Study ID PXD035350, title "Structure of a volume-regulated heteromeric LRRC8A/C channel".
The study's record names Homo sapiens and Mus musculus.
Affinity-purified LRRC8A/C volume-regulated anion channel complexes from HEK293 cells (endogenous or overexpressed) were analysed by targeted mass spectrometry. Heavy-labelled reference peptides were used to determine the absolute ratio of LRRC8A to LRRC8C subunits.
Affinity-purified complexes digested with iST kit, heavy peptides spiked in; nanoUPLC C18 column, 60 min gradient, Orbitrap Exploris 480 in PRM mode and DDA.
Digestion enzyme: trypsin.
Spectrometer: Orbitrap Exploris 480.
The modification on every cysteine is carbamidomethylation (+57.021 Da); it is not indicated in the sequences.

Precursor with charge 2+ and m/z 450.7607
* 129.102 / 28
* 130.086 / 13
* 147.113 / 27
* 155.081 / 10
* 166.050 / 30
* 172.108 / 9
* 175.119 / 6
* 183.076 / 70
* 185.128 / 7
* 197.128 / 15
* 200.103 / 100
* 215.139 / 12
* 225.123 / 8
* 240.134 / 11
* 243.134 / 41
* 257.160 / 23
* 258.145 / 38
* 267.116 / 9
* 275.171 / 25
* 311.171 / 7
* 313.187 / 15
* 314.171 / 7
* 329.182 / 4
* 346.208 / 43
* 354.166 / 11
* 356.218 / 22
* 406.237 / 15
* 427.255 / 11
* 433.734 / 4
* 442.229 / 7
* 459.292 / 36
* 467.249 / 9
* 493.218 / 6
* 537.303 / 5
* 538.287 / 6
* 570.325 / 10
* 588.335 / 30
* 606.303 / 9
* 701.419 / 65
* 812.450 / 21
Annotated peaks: 147.113 is y1, 275.171 is y2, 346.208 is y3, 459.292 is y4, 588.335 is y5, 701.419 is y6, 200.103 is b2, 313.187 is b3, 442.229 is b4, 129.102 is y1-H2O, 130.086 is y1-NH3, 257.160 is y2-H2O, 258.145 is y2-NH3, 329.182 is y3-NH3, 570.325 is y5-H2O, 812.450 is y7-NH3, 406.237 is y7-H2O^2+, 183.076 is b2-NH3, 537.303 is b5-H2O, 538.287 is b5-NH3, 172.108 is a2, 185.128 is LA internal, 215.139 is LE-CO internal, 225.123 is LE-H2O internal, 243.134 is LE internal, 314.171 is ELA internal, 356.218 is LEL internal, 427.255 is LELA internal
Peptide matches:
1. AQLELAQK - 99%
PTMs: none
Elemental formula: C39H69N11O13
Theoretical neutral mass: 899.5076 Da
Intensity explained: 85%